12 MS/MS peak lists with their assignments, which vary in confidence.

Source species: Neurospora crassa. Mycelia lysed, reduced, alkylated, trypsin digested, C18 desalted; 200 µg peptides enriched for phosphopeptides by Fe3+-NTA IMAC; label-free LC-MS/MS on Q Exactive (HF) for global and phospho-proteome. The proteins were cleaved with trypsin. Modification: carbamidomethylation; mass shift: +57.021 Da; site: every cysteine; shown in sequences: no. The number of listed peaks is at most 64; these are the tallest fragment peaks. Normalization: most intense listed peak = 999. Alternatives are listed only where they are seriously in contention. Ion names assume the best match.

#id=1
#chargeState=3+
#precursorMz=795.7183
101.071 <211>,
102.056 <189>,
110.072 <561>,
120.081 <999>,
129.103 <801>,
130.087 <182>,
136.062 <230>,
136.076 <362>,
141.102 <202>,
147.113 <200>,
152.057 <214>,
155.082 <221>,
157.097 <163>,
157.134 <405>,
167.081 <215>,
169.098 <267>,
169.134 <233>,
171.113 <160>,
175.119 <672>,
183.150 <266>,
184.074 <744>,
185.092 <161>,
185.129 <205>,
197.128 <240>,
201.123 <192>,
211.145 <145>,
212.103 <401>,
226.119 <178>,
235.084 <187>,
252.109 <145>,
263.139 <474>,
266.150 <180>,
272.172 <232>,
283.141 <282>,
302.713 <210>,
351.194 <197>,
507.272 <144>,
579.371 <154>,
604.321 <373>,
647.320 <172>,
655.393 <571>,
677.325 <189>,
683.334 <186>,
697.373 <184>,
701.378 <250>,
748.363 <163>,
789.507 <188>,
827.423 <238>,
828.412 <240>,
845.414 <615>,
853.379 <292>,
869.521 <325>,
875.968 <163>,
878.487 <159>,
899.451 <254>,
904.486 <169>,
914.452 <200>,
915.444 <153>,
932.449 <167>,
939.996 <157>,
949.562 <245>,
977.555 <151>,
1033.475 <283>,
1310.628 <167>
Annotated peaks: imm F 120.081 | y1+ 175.119 | y8+ 845.414 | a2+ 157.134 | imm Y 136.076 | imm Q 101.071 | b2+ 185.129 | y6+ 677.325 | imm E 102.056 | y9+ 932.449 | y7+ 748.363
Best candidate: ALDDFGVDYIELTSPAASEQSR isolated at M+1 (prob. 75%); or something else (prob. 25%)

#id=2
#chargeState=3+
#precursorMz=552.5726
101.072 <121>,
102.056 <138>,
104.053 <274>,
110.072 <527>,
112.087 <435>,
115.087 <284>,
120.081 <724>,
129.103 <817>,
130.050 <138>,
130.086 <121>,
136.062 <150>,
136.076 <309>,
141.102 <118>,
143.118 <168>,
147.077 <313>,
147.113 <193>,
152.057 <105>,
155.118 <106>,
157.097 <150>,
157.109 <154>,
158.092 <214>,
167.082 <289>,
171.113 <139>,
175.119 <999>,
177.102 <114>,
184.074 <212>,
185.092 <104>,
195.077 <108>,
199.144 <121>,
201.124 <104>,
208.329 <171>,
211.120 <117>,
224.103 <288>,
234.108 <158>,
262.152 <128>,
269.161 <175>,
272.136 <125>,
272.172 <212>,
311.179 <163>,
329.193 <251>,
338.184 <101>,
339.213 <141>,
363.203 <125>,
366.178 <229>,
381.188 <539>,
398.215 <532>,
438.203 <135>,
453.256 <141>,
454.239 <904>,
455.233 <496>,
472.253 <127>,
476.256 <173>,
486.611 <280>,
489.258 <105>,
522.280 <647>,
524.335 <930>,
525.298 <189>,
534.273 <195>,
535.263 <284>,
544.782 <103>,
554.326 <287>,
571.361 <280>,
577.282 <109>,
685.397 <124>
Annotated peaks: y1+ 175.119 | imm F 120.081 | imm R-NH3 112.087 | imm Y 136.076 | y1-NH3+ 158.092 | y8++ 476.256 | y1-H2O+ 157.109 | y10++ 577.282
Best candidate: SS[+79.9663]TFSDYSLDAARR (prob. 15%); or S[+79.9663]STFSDYSLDAARR (prob. 15%); or SST[+79.9663]FSDYSLDAARR (prob. 10%); or something else (prob. 60%)
The fragments leave the site open.

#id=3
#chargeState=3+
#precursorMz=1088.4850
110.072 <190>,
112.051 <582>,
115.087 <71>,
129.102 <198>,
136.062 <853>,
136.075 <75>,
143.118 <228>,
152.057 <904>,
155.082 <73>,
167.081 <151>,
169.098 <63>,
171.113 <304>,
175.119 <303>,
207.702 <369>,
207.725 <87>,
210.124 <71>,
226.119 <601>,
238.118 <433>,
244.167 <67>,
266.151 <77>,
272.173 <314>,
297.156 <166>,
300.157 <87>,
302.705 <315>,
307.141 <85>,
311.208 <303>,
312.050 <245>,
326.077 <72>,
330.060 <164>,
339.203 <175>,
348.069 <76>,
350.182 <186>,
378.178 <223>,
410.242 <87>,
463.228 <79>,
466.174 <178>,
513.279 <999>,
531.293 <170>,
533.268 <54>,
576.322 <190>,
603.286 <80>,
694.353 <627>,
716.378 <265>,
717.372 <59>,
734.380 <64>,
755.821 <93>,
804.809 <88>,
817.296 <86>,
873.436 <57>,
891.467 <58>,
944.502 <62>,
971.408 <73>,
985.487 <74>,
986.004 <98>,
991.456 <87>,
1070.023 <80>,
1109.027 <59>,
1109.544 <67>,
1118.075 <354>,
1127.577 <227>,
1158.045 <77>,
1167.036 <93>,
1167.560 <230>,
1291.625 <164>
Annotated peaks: none made
Best candidate: no reliable match

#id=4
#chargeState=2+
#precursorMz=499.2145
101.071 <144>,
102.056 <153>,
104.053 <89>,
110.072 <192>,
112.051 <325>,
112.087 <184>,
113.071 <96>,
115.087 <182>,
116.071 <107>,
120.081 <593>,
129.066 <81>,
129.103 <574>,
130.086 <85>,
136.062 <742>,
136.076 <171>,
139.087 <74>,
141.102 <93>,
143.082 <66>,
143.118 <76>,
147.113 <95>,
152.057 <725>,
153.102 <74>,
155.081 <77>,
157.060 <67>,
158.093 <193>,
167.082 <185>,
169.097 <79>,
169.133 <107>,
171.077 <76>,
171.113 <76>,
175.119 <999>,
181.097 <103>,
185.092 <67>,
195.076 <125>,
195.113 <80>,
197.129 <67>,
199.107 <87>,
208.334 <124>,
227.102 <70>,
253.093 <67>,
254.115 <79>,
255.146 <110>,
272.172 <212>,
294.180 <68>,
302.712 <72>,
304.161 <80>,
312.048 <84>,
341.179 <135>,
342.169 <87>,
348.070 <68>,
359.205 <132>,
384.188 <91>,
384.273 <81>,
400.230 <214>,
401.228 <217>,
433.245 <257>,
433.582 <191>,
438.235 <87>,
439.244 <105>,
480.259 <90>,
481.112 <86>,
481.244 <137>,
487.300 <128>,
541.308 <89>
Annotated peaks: none made
Best candidate: unidentified

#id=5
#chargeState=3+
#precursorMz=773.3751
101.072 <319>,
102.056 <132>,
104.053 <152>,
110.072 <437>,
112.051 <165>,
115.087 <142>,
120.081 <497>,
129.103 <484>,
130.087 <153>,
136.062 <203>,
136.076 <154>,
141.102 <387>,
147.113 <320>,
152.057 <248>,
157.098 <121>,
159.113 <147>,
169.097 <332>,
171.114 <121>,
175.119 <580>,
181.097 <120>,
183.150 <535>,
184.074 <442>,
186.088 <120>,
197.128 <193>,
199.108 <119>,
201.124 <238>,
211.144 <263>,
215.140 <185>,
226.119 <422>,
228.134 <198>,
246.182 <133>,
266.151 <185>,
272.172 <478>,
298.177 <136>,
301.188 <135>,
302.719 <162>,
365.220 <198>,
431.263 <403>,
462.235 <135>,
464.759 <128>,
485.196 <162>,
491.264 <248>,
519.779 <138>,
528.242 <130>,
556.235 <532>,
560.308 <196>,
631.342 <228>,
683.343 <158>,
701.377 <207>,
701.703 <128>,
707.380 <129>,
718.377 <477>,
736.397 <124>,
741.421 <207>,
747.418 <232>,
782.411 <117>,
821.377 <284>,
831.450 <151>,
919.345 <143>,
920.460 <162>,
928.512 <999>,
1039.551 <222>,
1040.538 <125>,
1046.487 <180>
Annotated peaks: none made
Best candidate: unidentified

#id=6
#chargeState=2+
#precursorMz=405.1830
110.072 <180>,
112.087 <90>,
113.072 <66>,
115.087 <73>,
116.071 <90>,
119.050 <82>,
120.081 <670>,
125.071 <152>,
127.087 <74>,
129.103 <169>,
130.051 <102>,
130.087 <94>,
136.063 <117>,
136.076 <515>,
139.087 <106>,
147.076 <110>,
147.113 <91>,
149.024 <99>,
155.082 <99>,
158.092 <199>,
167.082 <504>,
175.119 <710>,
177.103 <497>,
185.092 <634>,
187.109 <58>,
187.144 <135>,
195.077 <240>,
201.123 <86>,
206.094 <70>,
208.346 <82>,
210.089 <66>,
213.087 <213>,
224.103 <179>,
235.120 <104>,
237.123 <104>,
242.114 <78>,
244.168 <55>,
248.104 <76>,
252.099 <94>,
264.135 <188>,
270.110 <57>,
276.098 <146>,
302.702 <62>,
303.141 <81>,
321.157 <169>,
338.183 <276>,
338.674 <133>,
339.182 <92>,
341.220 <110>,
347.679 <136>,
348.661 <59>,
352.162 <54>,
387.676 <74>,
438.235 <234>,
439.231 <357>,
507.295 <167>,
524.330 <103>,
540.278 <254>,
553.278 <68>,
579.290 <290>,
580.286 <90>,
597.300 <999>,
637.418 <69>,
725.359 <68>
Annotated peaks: none made
Best candidate: none found

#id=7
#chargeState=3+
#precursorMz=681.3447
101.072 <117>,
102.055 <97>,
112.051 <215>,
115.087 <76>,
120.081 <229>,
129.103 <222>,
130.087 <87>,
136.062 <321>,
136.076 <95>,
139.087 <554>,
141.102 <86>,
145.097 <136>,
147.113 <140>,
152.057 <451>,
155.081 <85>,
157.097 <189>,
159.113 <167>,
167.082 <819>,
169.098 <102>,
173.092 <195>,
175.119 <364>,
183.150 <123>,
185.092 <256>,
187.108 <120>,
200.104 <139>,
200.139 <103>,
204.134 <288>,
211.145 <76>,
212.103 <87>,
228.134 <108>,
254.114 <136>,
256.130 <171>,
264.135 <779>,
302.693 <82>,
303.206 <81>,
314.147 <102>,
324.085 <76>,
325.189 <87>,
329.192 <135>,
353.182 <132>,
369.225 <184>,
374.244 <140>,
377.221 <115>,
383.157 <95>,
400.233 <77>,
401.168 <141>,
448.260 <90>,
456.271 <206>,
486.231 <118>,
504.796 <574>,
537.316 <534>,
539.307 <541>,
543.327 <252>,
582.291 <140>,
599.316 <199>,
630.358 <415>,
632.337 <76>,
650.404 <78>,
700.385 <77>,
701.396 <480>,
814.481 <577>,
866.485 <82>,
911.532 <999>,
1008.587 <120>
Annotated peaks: none made
Best candidate: no confident match

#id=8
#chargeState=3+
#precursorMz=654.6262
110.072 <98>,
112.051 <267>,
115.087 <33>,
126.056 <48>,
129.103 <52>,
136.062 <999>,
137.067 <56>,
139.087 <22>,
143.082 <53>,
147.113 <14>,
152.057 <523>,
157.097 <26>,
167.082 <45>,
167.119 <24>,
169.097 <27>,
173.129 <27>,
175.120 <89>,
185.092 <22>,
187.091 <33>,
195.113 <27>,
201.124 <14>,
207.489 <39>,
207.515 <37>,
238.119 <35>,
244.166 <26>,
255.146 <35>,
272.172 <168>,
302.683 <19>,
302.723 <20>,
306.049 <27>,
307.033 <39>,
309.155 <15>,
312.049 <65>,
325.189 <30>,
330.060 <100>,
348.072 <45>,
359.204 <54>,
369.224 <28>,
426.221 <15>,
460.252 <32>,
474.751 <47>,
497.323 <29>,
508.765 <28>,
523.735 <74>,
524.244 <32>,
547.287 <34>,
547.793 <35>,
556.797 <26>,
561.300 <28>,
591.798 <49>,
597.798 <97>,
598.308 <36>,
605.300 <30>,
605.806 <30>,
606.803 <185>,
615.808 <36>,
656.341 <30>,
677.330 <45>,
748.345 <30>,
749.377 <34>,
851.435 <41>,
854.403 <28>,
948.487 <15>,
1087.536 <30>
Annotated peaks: y2+ 272.172 | y1+ 175.120 | y3+ 359.204 | b2+ 143.082 | y2-NH3+ 255.146 | y7+ 749.377 | a2+ 115.087 | y4+ 460.252 | b4-H2O+ 325.189 | y11-H3PO4+ 1087.536 | y5+ 561.300
Best candidate: AAVTVS[+79.9663]PAAS[+79.9663]PTSTTTSPR (prob. 60%); or AAVT[+79.9663]VSPAAS[+79.9663]PTSTTTSPR (prob. 15%); or AAVTVS[+79.9663]PAASPT[+79.9663]STTTSPR (prob. 5%); or something else (prob. 20%)
The fragments leave the site open.

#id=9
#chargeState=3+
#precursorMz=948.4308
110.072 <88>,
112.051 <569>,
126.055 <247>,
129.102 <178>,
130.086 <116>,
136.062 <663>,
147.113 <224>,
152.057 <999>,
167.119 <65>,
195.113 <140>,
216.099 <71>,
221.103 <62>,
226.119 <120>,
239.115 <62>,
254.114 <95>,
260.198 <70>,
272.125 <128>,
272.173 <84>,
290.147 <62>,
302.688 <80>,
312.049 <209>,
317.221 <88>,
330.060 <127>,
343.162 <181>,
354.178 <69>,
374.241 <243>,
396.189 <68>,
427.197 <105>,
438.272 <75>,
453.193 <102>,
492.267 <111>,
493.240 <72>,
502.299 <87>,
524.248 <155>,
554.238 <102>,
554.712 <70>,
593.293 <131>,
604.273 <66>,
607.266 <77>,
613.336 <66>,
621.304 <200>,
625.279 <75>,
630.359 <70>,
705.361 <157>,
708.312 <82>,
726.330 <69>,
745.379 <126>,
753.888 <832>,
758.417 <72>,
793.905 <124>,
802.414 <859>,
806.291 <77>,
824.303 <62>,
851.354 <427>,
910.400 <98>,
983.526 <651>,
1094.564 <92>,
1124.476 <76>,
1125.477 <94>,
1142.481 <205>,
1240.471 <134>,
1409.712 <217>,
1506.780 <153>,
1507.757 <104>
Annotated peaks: y15++ 802.414 | y14++ 753.888 | y9+ 983.526 | y4+ 374.241 | y1+ 147.113 | y13+ 1409.712 | b11-H3PO4+ 1142.481 | int PPPSNQ 621.304 | y1-H2O+ 129.102 | y13++ 705.361 | int PPSNQ 524.248 | y14+ 1506.780 | int PP 195.113 | b11+ 1240.471 | y14-NH3++ 745.379 | y15-NH3++ 793.905 | int QP 226.119 | y1-NH3+ 130.086 | y9++ 492.267 | int NTNP 427.197 | b5-H3PO4+ 554.238 | b4-H2O+ 453.193 | y10-NH3+ 1094.564 | imm H 110.072 | y3+ 317.221 | y5+ 502.299 | b7-H2O+ 806.291 | b6-H3PO4+ 625.279 | y7+ 758.417 | int PPPSN 493.240 | int NT 216.099 | y2+ 260.198 | y6+ 630.359 | b10-H2O++ 554.712 | b7-H3PO4+ 726.330 | int QPQ 354.178 | int PPSN 396.189 | y6-NH3+ 613.336 | int PP-CO 167.119 | int TH 239.115 | int TH-H2O 221.103 | b7+ 824.303
Best candidate: TMTHT[+79.9663]ATSNTNPPPSNQPQQQQGGIK (prob. 35%); or T[+79.9663]MTHTATSNTNPPPSNQPQQQQGGIK (prob. 30%); or TMT[+79.9663]HTATSNTNPPPSNQPQQQQGGIK (prob. 30%)
The fragments leave the site open.

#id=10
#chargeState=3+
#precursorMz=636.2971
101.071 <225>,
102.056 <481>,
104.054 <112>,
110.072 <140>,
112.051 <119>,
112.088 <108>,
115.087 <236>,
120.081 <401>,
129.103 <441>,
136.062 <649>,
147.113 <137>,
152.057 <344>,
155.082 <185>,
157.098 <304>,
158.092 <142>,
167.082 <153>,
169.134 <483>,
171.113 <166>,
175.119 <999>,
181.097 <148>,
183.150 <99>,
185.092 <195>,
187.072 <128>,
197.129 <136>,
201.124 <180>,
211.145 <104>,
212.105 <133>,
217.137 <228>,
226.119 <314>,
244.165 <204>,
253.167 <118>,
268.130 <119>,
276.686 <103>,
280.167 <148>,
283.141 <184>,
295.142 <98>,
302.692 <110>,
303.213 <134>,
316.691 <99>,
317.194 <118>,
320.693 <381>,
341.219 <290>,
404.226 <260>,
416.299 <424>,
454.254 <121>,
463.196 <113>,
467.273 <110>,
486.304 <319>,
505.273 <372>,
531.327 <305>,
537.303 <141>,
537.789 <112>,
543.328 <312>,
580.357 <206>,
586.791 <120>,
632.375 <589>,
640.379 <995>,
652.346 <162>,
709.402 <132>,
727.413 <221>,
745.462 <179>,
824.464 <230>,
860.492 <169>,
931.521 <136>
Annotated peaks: y1+ 175.119 | y6+ 640.379 | a1+ 102.056 | y6++ 320.693 | y4+ 486.304 | y5+ 543.328 | y8-NH3++ 404.226 | y8+ 824.464 | imm Q 101.071 | y7+ 727.413 | int GPQ 283.141 | y1-NH3+ 158.092 | y7-H2O+ 709.402 | b2+ 187.072 | y9-H3PO4++ 454.254 | imm R-NH3 112.088
Best candidate: EGPQS[+79.9663]PLLT[+79.9663]PSPGPLTR (prob. 99%)

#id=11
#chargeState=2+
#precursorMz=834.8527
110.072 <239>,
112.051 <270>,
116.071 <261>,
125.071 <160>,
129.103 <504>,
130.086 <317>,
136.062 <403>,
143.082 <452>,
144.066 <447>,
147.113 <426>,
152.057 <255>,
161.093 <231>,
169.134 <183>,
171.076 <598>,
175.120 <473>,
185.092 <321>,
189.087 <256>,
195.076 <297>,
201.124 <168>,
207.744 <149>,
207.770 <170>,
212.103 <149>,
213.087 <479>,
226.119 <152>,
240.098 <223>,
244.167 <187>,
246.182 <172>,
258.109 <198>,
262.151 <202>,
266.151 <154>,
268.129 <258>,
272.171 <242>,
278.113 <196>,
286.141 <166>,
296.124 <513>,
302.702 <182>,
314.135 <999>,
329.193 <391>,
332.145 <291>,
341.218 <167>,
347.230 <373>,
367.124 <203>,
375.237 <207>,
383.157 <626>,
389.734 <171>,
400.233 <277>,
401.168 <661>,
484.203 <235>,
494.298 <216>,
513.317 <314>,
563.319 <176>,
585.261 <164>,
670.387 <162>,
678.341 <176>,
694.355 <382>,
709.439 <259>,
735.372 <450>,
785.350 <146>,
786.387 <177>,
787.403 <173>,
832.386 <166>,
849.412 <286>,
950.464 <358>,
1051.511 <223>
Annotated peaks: b3-H2O+ 314.135 | b4-H2O+ 401.168 | y1-H2O+ 129.103 | b2-H2O+ 213.087 | y7-H3PO4+ 735.372 | b1+ 144.066 | y1+ 147.113 | y3+ 347.230 | y9-H3PO4+ 950.464 | y1-NH3+ 130.086 | b3+ 332.145 | y8-H3PO4+ 849.412 | a1+ 116.071 | y10-H3PO4+ 1051.511 | y4+ 494.298 | y6-H3PO4+ 678.341 | y5-H3PO4+ 563.319 | y2+ 246.182
Best candidate: [+42.0106]-TSTSTTTNGDS[+79.9663]FTVK (prob. 99%)

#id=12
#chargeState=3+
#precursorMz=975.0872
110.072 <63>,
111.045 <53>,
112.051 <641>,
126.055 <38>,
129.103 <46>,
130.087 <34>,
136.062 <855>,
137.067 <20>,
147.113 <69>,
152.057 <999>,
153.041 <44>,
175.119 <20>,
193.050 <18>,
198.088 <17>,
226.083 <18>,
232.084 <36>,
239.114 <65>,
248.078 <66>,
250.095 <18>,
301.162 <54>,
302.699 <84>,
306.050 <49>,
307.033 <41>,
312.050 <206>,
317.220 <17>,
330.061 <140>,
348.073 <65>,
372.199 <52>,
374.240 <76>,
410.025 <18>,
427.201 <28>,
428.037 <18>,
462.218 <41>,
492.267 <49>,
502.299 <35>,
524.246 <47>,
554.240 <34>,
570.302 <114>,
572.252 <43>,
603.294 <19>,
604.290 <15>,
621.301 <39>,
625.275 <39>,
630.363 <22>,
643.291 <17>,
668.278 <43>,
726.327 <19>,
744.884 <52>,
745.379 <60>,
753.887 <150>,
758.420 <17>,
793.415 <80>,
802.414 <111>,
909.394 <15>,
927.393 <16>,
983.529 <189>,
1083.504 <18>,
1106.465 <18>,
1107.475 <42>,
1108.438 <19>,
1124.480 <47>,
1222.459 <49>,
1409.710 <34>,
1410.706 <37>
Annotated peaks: y9+ 983.529 | y14++ 753.887 | y15++ 802.414 | y15-H2O++ 793.415 | y4+ 374.240 | y1+ 147.113 | imm H 110.072 | y14-NH3++ 745.379 | y14-H2O++ 744.884 | b11-H3PO4+ 1222.459 | y9++ 492.267 | int PPSNQ 524.246 | y1-H2O+ 129.103 | b5+ 572.252 | b6-H2O+ 625.275 | int PPPSNQ 621.301 | y13+ isotope 1410.706 | y5+ 502.299 | y1-NH3+ 130.087 | b5-H2O+ 554.240 | y13+ 1409.710 | y6+ 630.363 | b7-H2O+ 726.327 | y3+ 317.220 | y7+ 758.420 | b6+ 643.291 | b9-H3PO4+ 927.393
Best candidate: TMTHTATS[+79.9663]NT[+79.9663]NPPPSNQPQQQQGGIK (prob. 45%); or TMTHTAT[+79.9663]SNT[+79.9663]NPPPSNQPQQQQGGIK (prob. 45%)
The fragments leave the site open.